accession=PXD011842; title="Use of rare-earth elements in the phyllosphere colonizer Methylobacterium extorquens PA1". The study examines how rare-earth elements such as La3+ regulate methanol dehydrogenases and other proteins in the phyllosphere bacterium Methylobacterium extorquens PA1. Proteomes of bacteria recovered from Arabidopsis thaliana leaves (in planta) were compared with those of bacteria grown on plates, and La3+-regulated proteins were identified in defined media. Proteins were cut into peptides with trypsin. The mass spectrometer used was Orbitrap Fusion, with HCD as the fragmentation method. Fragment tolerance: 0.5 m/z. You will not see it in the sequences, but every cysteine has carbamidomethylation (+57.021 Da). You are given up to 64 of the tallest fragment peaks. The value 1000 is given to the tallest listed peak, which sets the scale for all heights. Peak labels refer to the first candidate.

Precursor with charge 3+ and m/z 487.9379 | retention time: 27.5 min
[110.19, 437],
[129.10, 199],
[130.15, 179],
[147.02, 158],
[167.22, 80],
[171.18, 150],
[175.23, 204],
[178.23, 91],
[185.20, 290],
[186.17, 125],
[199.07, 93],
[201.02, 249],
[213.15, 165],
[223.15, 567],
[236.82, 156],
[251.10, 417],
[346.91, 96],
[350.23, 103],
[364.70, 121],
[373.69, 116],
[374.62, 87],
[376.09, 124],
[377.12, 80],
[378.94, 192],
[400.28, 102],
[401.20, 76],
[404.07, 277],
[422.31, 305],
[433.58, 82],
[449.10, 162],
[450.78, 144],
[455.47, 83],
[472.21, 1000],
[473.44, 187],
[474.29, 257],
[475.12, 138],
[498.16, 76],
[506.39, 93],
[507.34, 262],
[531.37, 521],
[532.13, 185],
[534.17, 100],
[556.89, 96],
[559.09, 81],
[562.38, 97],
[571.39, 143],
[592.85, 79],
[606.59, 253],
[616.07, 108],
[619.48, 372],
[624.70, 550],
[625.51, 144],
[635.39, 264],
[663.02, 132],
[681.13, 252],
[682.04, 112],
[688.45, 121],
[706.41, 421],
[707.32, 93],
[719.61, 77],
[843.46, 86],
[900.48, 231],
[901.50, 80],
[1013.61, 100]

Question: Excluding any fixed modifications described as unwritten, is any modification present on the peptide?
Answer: None to report.

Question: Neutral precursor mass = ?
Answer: It is 1460.792 Da, since (m/z − 1.00728) × 3 gives that value.

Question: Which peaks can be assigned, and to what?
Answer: y1 +K at 147.02 | y6 at 635.39 | y7 +A at 706.41 | y8 +H at 843.46 | y8(2+) at 422.31 | y9 +G at 900.48 | y9(2+) at 450.78 | y10 +L at 1013.61 | y10(2+) at 507.34 | y11(2+) +V at 556.89 | y12(2+) +V at 606.59 | y13(2+) +I at 663.02 | b2 +HI at 251.10 | b3 +V at 350.23 | b5 +VL at 562.38 | b6 +G at 619.48 | b7(2+) +H at 378.94 | y10-H2O(2+) at 498.16 | b12-H2O(2+) at 592.85 | a2 at 223.15 | imm H at 110.19 | y7 13C at 707.32 | y9 13C at 901.50

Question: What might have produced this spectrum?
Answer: HIVVLGHATCGGIK [confident, 99%]

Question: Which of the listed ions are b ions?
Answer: b2, b3, b5, b6 and b7.

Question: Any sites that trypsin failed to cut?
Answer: It has none.

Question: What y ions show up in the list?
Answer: y1, y6, y7, y8, y9, y10, y11, y12 and y13.